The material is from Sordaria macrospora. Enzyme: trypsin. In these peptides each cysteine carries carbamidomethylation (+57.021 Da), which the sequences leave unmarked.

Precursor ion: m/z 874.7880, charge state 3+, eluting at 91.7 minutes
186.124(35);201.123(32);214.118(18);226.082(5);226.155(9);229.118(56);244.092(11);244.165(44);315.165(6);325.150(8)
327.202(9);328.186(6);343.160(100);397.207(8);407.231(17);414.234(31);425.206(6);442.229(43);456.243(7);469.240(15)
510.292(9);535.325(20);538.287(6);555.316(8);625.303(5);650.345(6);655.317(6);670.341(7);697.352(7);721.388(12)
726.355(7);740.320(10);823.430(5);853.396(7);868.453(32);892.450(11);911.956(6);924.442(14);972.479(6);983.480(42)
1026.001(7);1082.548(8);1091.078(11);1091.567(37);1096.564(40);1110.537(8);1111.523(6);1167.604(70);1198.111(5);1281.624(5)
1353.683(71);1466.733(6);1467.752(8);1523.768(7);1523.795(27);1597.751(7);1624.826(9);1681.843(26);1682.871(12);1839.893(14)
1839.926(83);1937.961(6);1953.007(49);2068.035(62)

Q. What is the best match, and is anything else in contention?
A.
  VENVLDIGTGTGLWAIDFADKYPK (0.99)

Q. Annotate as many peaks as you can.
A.
343.160: b3
1839.926: y17
1353.683: y11
1167.604: y10
2068.035: y19
229.118: b2
1953.007: y18
244.165: y2
442.229: b4
983.480: y8
1096.564: y9
186.124: int(NV-28)
868.453: y7
201.123: a2
414.234: a4
1523.795: y13
1681.843: y15
535.325: y4
214.118: int(NV)
407.231: y3
721.388: y6
244.092: int(EN)
1624.826: y14
327.202: int(NVL)
226.155: y2-18
555.316: b5
1082.548: b11-17
325.150: b3-18
456.243: int(ENVL)
1026.001: y19-17^2
670.341: b6
650.345: y5
425.206: b4-17
911.956: y17-17^2
328.186: int(VLD)
538.287: b5-17
315.165: a3
226.082: int(EN-18)